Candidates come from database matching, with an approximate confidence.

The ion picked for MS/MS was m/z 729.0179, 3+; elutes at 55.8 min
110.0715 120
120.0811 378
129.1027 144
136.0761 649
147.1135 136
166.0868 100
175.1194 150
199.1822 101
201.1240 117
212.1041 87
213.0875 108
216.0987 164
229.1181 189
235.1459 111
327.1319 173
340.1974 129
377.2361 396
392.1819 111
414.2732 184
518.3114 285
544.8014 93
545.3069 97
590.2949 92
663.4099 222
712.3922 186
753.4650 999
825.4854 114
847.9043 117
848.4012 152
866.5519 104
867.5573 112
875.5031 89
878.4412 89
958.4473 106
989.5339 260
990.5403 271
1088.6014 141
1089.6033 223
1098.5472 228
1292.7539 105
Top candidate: LDYVSMMAQEHAYSLAVEK
Match confidence: uncertain
Not ruled out: none
Explained peaks:
110.0715 120 immonium H
120.0811 378 ?
129.1027 144 y(1)-H2O
136.0761 649 immonium Y
147.1135 136 y(1)
166.0868 100 ?
175.1194 150 ?
199.1822 101 ?
201.1240 117 a(2)
212.1041 87 ?
213.0875 108 ?
216.0987 164 ?
229.1181 189 b(2)
235.1459 111 ?
327.1319 173 ?
340.1974 129 ?
377.2361 396 ?
392.1819 111 b(3)
414.2732 184 ?
518.3114 285 ?
544.8014 93 ?
545.3069 97 ?
590.2949 92 ?
663.4099 222 ?
712.3922 186 ?
753.4650 999 ?
825.4854 114 ?
847.9043 117 y(15)++
848.4012 152 y(15)++ 13C
866.5519 104 ?
867.5573 112 ?
875.5031 89 ?
878.4412 89 ?
958.4473 106 ?
989.5339 260 ?
990.5403 271 ?
1088.6014 141 ?
1089.6033 223 ?
1098.5472 228 ?
1292.7539 105 ?

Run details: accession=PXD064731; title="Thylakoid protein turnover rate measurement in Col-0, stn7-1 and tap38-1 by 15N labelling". The sample was taken from Arabidopsis thaliana. Recorded for this sample: strain: Col-0; genotype: wild type; treatment: 15N metabolic labelling. The proteins had been digested by trypsin. Recorded with HCD fragmentation (instrument: Orbitrap Exploris 240).